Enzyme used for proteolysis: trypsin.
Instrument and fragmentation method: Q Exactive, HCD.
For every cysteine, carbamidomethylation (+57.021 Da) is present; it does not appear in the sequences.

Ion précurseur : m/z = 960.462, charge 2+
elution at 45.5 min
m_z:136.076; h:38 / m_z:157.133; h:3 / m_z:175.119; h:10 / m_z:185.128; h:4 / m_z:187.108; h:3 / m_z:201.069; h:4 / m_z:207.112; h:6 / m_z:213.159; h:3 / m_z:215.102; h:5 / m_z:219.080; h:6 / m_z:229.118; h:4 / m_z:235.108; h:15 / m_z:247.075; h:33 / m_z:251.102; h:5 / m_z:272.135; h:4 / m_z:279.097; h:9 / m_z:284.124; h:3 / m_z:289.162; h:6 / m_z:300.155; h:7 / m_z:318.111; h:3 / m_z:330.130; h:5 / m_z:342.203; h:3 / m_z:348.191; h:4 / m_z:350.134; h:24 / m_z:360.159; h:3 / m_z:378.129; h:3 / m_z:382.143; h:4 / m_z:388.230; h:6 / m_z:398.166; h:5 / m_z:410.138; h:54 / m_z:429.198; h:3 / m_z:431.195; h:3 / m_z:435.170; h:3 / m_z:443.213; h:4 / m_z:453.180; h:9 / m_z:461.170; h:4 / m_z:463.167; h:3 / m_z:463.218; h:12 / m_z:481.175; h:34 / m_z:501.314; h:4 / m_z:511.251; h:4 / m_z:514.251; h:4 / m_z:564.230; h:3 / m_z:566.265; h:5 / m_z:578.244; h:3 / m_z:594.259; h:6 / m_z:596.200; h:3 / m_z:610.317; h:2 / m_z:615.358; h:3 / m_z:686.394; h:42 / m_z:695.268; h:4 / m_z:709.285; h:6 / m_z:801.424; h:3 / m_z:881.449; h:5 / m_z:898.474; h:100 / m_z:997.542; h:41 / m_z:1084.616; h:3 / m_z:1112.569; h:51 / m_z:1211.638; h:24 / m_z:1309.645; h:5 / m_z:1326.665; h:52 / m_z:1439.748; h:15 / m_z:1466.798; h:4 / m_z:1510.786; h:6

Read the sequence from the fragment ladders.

Neutral precursor mass: 1918.909 Da, from m/z 960.462 at charge 2+.

With water plus a proton (19.018) as the starting point, the y ladder from the C-terminus reads:
y1 175.119: +156.101 = R
y2 289.162: +114.043 = N
y3 388.230: +99.068 = V
y4 501.314: +113.084 = L/I
y5 615.358: +114.044 = N
y6 686.394: +71.036 = A
y7 801.424: +115.030 = D
y8 898.474: +97.050 = P
y9 997.542: +99.068 = V
y10 1112.569: +115.027 = D
y11 1211.638: +99.069 = V
y12 1326.665: +115.027 = D
y13 1439.748: +113.083 = L/I
y14 1510.786: +71.038 = A
Last y ion to MH+: 409.13 = residues left unassigned

Series: b; read from: N-terminus; start: a proton (1.007):
b2 247.075: +246.068 = a mass that would fit D + M
b3 410.138: +163.063 = Y
b4 481.175: +71.037 = A
b5 594.259: +113.084 = L/I
b6 709.285: +115.026 = D

From these steps alone: <gap 246.068>YALDVDVPDANLVNR. Any L could be I.

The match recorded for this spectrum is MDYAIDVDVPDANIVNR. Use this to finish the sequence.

- MD: calculated 246.067, observed 246.068
The peptide's calculated mass is 1918.909 Da.

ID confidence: 0.99
Annotated peaks: 136.076: Y immonium | 157.133: int(AI-28) | 175.119: y1 | 185.128: int(AI) | 187.108: int(DV-28) | 207.112: int(YA-28) | 213.159: int(IV) | 215.102: int(DV) | 219.080: a2 | 229.118: int(ID) | 235.108: int(YA) | 247.075: b2 | 251.102: int(DY-28) | 272.135: y2-17 | 279.097: int(DY) | 284.124: int(PDA) | 289.162: y2 | 300.155: int(AID) | 330.130: int(DVD) | 348.191: int(YAI) | 350.134: int(DYA) | 382.143: a3 | 388.230: y3 | 398.166: int(PDAN) | 410.138: b3 | 429.198: int(DVDV) | 443.213: int(IDVD) | 453.180: a4 | 463.167: b4-18 | 463.218: int(DYAI) | 481.175: b4 | 501.314: y4 | 511.251: int(PDANI) | 566.265: a5 | 594.259: b5 | 610.317: int(PDANIV) | 615.358: y5 | 686.394: y6 | 709.285: b6 | 801.424: y7 | 881.449: y8-17 | 898.474: y8 | 997.542: y9 | 1112.569: y10 | 1211.638: y11 | 1309.645: y12-17 | 1326.665: y12 | 1439.748: y13 | 1510.786: y14